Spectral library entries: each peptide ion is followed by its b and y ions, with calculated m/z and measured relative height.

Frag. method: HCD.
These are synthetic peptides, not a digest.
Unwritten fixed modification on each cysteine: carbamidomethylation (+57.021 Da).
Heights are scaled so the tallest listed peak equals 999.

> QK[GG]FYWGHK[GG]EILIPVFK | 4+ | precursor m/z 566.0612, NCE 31
147.113 70 y1
197.128 120 y3²⁺
245.655 280 y4²⁺
294.181 330 y2
302.197 10 y5²⁺
371.204 20 b2
393.250 70 y3
490.302 999 y4
518.272 20 b3
531.251 10 b7²⁺
553.619 10 b11³⁺
581.991 30 y13³⁺
603.386 120 y5
669.401 10 y10²⁺
681.336 10 b4
697.911 40 y11²⁺
711.726 10 y15³⁺
716.471 70 y6
716.841 40 b9²⁺
773.383 80 b10²⁺
790.951 30 y12²⁺
829.555 10 y7
829.926 90 b11²⁺
886.468 20 b12²⁺

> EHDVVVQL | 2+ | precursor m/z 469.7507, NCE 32
132.102 250 y1
260.160 80 y2
267.109 180 b2
359.229 10 y3
382.136 330 b3
481.204 669 b4
580.273 999 b5
679.341 280 b6
807.400 30 b7

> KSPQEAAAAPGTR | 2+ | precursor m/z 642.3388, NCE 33
175.119 40 y1
216.134 70 b2
430.241 210 y4
486.249 30 y10²⁺
501.278 140 y5
534.775 999 y11²⁺
570.288 20 b5
572.315 200 y6
578.291 120 y12²⁺
641.325 20 b6
643.352 250 y7
712.362 10 b7
714.389 280 y8
783.400 10 b8
843.432 330 y9
854.437 30 b9
971.490 80 y10
1068.543 220 y11
1155.575 110 y12

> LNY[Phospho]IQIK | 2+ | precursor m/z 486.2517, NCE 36
147.113 509 y1
228.134 320 b2
260.197 519 y2
388.255 340 y3
471.164 999 b3
501.340 330 y4
584.248 110 b4
712.307 100 b5
744.369 440 y5
825.391 10 b6
858.412 709 y6

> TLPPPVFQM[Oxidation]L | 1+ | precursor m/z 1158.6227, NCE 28
554.264 10 y4
750.385 40 y6
752.434 20 b7
847.438 90 y7
880.493 250 b8
944.491 999 y8
1027.528 10 b9

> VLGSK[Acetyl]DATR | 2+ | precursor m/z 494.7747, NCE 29
175.119 40 y1
213.160 160 b2
270.181 30 b3
276.167 20 y2
316.672 20 y5²⁺
347.204 50 y3
360.188 30 y6²⁺
388.698 70 y7²⁺
445.241 150 y8²⁺
462.231 80 y4
632.336 50 y5
719.368 80 y6
776.390 999 y7
889.474 90 y8

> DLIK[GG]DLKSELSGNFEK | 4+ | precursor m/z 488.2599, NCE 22
147.113 90 y1
212.116 30 y3²⁺
229.118 549 b2
269.137 50 y4²⁺
276.155 40 y2
292.674 50 b4²⁺
297.648 80 y5²⁺
341.164 400 y6²⁺
342.202 170 b3
343.198 30 b8³⁺
397.706 30 y7²⁺
417.891 40 y11³⁺
423.224 250 y3
452.917 60 b11³⁺
470.777 50 b7²⁺
514.293 60 b8²⁺
536.946 300 y13³⁺
537.267 529 y4
574.640 869 y14³⁺
578.814 939 b9²⁺
584.340 80 b4
594.288 949 y5
626.333 120 y11²⁺
635.356 480 b10²⁺
678.872 90 b11²⁺
681.320 999 y6
683.846 210 y12²⁺
699.367 110 b5
707.383 70 b12²⁺
764.404 70 b13²⁺
812.451 60 b6
1156.621 50 b9